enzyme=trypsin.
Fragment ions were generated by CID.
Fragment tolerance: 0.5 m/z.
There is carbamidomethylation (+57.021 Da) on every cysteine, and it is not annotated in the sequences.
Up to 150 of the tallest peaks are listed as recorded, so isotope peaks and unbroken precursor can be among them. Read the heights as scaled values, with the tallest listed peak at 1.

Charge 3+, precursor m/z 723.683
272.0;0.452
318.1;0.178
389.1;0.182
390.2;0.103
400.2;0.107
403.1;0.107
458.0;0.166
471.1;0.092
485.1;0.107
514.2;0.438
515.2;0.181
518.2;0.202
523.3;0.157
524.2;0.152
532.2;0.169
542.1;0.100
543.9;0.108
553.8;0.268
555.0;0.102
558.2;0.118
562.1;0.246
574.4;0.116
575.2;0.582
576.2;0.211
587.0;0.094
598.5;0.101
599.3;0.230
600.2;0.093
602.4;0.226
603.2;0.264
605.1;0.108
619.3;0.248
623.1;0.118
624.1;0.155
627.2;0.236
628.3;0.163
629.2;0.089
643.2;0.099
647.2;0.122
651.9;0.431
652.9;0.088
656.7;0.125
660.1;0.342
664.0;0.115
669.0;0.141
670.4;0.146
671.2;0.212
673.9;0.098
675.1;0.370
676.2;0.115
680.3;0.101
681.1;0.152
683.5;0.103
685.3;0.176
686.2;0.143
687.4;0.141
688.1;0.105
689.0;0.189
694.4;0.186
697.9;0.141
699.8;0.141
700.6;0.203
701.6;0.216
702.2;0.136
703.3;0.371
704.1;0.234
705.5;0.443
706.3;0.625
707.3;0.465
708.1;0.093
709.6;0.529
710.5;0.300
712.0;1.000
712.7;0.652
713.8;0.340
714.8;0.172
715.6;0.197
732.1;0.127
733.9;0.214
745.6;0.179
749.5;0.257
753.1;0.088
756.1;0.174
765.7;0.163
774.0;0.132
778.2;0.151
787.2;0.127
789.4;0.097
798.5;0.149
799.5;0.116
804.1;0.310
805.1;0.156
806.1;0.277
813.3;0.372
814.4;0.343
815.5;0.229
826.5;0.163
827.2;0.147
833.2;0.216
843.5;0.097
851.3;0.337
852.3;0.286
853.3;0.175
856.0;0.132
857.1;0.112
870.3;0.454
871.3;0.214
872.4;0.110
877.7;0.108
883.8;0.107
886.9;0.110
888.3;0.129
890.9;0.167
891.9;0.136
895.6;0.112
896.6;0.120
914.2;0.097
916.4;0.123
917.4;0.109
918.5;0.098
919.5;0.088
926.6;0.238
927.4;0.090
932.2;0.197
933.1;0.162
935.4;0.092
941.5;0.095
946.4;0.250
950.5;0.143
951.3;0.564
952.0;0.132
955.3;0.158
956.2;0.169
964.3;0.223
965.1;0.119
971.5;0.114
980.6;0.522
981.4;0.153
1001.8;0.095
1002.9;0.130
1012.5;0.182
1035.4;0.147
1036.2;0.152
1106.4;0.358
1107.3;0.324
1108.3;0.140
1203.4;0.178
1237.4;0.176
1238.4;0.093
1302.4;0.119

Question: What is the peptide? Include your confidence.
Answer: FGDGFVEVLAAMQTQGEAGNK
Posterior probability: 99%
Alternative assignments: -

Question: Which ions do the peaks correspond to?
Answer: 575.2 y6+; 709.6 y14++; 703.3 y7+; 1106.4 b11+; 660.1 y13++; 851.3 b8+; 804.1 y8+; 553.8 b11++; 603.2 y12++; 619.3 b12++; 926.6 b18++; 964.3 b9+; 733.9 b14++; 576.2 y6+ iso1; 518.2 y5+ or b10++; 932.2 y9+; 389.1 y4+; 318.1 y3+; 1237.4 b12+; 532.2 y10++; 890.9 b17++; 826.5 b16++; 805.1 y8+ iso1; 1035.4 b10+; 774.0 y15++; 965.1 b9+ iso1; 623.1 b6+; 1238.4 b12+ iso1

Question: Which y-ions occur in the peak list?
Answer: y3, y4, y6, y7, y8, y9, y10, y12, y13, y14 and y15.

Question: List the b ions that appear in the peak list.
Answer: b6, b8, b9, b10, b11, b12, b14, b16, b17 and b18.